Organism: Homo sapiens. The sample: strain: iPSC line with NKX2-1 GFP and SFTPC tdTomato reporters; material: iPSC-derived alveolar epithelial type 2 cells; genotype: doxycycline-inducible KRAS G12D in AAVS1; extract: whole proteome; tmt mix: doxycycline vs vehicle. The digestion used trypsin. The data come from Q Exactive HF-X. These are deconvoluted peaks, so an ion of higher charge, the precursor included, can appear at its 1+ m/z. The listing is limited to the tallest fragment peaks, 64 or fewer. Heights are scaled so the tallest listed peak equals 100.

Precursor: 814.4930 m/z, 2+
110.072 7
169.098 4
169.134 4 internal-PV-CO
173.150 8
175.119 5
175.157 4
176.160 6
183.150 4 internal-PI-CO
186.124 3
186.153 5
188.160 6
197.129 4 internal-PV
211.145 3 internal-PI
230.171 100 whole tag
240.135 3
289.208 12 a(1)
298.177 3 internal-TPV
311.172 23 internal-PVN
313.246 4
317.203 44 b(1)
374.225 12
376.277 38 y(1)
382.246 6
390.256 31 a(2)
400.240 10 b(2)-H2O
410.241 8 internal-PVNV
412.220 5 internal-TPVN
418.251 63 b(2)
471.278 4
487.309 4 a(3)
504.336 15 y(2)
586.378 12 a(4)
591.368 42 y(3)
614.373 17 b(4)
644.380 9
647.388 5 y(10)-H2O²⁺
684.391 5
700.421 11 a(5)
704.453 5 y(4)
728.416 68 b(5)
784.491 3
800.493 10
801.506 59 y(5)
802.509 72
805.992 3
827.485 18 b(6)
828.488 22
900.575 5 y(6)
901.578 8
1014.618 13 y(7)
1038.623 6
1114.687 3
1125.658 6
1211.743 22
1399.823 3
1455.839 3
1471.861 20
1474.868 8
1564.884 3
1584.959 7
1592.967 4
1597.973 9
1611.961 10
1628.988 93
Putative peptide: (tmt)-STPVNVPISQK(tmt) (0.99)
Modified residues: a TMT 6/10/11-plex tag on the N-terminus and a TMT 6/10/11-plex tag on K11
Cleavages seen: 9 of 10
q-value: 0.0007
Taxon: Homo sapiens
Precursor neutral mass: 1626.971 Da